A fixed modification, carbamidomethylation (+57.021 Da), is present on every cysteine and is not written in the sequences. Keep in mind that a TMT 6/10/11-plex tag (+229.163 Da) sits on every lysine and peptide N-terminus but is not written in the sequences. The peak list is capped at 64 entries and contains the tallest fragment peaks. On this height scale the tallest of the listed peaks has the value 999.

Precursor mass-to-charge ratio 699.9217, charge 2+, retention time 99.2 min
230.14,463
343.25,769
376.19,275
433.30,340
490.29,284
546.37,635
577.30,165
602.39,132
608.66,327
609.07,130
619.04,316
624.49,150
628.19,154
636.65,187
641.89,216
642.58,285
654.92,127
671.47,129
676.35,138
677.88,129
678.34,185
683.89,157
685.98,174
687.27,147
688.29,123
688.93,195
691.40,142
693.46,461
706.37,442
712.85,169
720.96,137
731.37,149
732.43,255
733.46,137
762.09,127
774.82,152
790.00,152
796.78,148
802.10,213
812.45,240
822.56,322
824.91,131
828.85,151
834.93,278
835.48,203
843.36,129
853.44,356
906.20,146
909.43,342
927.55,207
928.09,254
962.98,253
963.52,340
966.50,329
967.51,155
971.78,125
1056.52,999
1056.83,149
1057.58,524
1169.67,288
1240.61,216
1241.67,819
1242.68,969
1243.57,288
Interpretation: LFSEFLGK (firm, 99%)
Monoisotopic mass: 1397.8324 Da
Error: -2.6 ppm
Bonds covered: 7 of 7
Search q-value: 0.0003
Residues whose order the peaks leave open: none
Interpreted peaks: 343.25 -> b1+ | 376.19 -> y1+ | 433.30 -> y2+ | 490.29 -> b2+ | 546.37 -> y3+ | 577.30 -> b3+ | 676.35 -> y4-NH3+ | 678.34 -> a4+ | 693.46 -> y4+ | 706.37 -> b4+ | 822.56 -> y5+ | 835.48 -> b5-H2O+ | 853.44 -> b5+ | 909.43 -> y6+ | 966.50 -> b6+ | 967.51 -> b6+ isotope | 1056.52 -> y7+

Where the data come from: The study covers Homo sapiens and Bos taurus. Recorded for this sample: material: eye lens; extract: tryptic peptides, high-pH reversed-phase fraction; fraction: 4. The proteins had been digested by trypsin. MS instrument: Orbitrap Fusion Lumos | fragmentation: CID. Fragments were measured at unit resolution, so match them within 0.5 m/z.